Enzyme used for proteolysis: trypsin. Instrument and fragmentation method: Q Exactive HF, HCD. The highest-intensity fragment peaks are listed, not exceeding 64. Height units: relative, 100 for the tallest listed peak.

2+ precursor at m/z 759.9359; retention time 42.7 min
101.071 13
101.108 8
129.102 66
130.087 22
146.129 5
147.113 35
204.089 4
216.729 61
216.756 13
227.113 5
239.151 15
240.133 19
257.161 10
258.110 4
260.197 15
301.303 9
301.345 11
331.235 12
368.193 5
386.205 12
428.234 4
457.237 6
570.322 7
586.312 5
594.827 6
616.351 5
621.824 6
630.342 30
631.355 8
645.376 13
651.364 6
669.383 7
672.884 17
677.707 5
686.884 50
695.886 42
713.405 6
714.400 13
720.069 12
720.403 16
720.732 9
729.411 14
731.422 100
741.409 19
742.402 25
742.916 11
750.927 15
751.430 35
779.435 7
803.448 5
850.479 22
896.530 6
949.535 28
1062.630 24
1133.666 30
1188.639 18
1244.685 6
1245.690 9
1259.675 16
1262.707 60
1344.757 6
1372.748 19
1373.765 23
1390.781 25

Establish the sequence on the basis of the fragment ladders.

A neutral mass of 1517.857 Da follows from the precursor at m/z 759.9359 with charge 2+.

For the y series, read from the C-terminus and start from water plus a proton (19.018):
y1 147.113: +128.095 = K
y2 260.197: +113.084 = L/I
y3 331.235: +71.038 = A
y(n) 779.435: +448.200 = an open gap
y(n) 850.479: +71.044 = A
y(n) 949.535: +99.056 = V
y(n) 1062.630: +113.095 = L/I
y(n) 1133.666: +71.036 = A
y(n) 1262.707: +129.041 = E
y(n) 1390.781: +128.074 = Q
From the final y ion to the whole peptide (MH+): 128.08 = K

b ions: N-terminus first, starting mass one proton (1.007):
b2 257.161: +256.154 = a mass that would fit K + Q
b3 386.205: +129.044 = E
b4 457.237: +71.032 = A
b5 570.322: +113.085 = L/I
b6 669.383: +99.061 = V
b8 896.530: +227.147 = a mass that would fit A + R, or K + V
b10 1188.639: +292.109 = a mass that would fit E + Y
b11 1259.675: +71.036 = A
b12 1372.748: +113.073 = L/I
The gap from the last b ion to the whole peptide (MH+, less water) is 128.11, which corresponds to K

Joining the ladders at b 896.530 and y 779.435: 156.09 = R

Putting the steps together: KQEALVAR[292.109 Da]ALK. This is not a full sequence. Mass does not tell L from I, so L stands for either.

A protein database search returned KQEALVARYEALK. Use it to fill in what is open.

292.109 Da is YE, whose residues add up to 292.106.
Peptide mass: 1517.857 Da (calculated).

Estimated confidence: 99%
What each peak is: 101.071 = Q immonium | 101.108 = a1 | 129.102 = y1-H2O | 130.087 = y1-NH3 | 147.113 = y1 | 239.151 = b2-H2O | 240.133 = b2-NH3 | 257.161 = b2 | 258.110 = internal QE | 260.197 = y2 | 331.235 = y3 | 368.193 = b3-H2O | 386.205 = b3 | 457.237 = b4 | 570.322 = b5 | 586.312 = b10-NH3²⁺ | 594.827 = b10²⁺ | 621.824 = b11-NH3²⁺ | 630.342 = b11²⁺ | 669.383 = b6 | 686.884 = b12²⁺ | 695.886 = y12²⁺ | 750.927 = prec-H2O²⁺ | 751.430 = prec-NH3²⁺ | 779.435 = y6 | 850.479 = y7 | 896.530 = b8 | 949.535 = y8 | 1062.630 = y9 | 1133.666 = y10 | 1188.639 = b10 | 1244.685 = y11-H2O | 1245.690 = y11-NH3 | 1259.675 = b11 | 1262.707 = y11 | 1344.757 = a12 | 1372.748 = b12 | 1390.781 = y12